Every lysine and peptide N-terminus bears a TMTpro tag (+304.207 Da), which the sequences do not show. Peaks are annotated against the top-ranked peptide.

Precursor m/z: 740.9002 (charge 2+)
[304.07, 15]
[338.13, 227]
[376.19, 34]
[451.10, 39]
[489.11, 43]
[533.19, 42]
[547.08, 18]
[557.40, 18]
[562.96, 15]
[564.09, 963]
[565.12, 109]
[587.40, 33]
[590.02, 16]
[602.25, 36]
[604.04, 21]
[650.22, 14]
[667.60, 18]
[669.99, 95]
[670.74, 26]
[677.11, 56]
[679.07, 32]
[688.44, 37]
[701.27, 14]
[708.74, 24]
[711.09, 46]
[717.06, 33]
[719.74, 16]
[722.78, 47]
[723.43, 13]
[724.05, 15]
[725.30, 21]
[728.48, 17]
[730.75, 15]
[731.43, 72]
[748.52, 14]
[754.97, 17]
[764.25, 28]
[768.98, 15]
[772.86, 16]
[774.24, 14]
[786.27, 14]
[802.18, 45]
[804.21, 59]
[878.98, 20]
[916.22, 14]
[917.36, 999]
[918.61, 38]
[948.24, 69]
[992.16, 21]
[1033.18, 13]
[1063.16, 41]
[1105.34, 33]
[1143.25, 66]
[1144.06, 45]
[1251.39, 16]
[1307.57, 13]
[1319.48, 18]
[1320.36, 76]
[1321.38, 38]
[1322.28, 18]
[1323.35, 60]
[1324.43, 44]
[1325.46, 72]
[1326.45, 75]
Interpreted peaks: y2 +YR = 338.13, y4 +PE = 564.09, y5 +D = 679.07, y9 = 1105.34, b1 +A = 376.19, b2 +L = 489.11, b3 +L = 602.25, b4 +E = 731.43, b5 +A = 802.18, b6 +D = 917.36, y4 M+1 = 565.12
ID: ALLEADPEYR 99%
Molecular formula: C60[13C]7H106N14[15N]2O21
Calculated monoisotopic mass: 1479.7894 Da
Share of listed intensity explained: 61%
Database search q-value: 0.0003

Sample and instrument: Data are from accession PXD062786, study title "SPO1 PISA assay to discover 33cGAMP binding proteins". The sample analysed here came from Bacillus phage SPO1. The sample: material: phage-infected cell lysate; extract: soluble protein after heat treatment (PISA); multiplexed conditions: buffer control, 3′3′-cGAMP 200 µM, 3′3′-cGG 200 µM; heat gradient 48–58 °C. The proteins were cleaved with trypsin. Instrument: Orbitrap Eclipse, CID. Fragment m/z values are accurate only to about 0.5.